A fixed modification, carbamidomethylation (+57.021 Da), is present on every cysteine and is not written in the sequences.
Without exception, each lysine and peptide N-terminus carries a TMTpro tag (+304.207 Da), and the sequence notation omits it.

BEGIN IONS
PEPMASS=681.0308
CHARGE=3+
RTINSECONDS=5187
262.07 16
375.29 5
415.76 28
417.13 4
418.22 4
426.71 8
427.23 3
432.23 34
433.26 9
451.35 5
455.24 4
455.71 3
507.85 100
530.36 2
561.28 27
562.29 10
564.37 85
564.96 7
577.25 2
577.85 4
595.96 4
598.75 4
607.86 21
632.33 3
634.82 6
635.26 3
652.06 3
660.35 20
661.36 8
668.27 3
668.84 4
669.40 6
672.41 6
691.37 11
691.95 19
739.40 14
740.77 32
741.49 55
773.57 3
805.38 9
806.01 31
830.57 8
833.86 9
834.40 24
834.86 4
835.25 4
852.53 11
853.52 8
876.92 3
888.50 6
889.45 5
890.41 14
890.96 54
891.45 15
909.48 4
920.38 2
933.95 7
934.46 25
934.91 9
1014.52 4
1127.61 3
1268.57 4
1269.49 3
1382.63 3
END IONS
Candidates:
- LSYALGDEDLVEGISR | 0.99
Molecular formula: C83[13C]7H146N20[15N]2O31
Theoretical neutral mass: 2040.0700 Da
Precursor error: +0.3 ppm
Backbone bonds with an ion: 13 of 15
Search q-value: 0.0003
Order taken from the database: S2-Y3, D7-E8
Annotated peaks:
y2: 262.07
y3: 375.29
b1: 418.22
y4: 432.23
y4 13C: 433.26
y5: 561.28
y5 13C: 562.29
b8^2: 577.25
b9^2: 634.82
y12^2: 652.06
y6: 660.35
y6 13C: 661.36
b3: 668.27
b10^2: 691.37
b4: 739.40
b11^2: 740.77
y7: 773.57
b12^2: 805.38
b13^2: 833.86
b5: 852.53
y8: 888.50
y8 13C: 889.45
b14^2: 890.96
b6-H2O: 891.45
b6: 909.48
b15^2: 934.46
b9: 1268.57
b9 13C: 1269.49

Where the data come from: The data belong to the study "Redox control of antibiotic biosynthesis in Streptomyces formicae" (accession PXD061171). The sample was sourced from Streptomyces formicae. Sample details: material: whole-cell biomass; medium: SFM agar; time: 5 days growth. Protein cleavage by trypsin. These are CID spectra acquired on Orbitrap Eclipse. The fragment scans are low resolution (about ±0.5 m/z).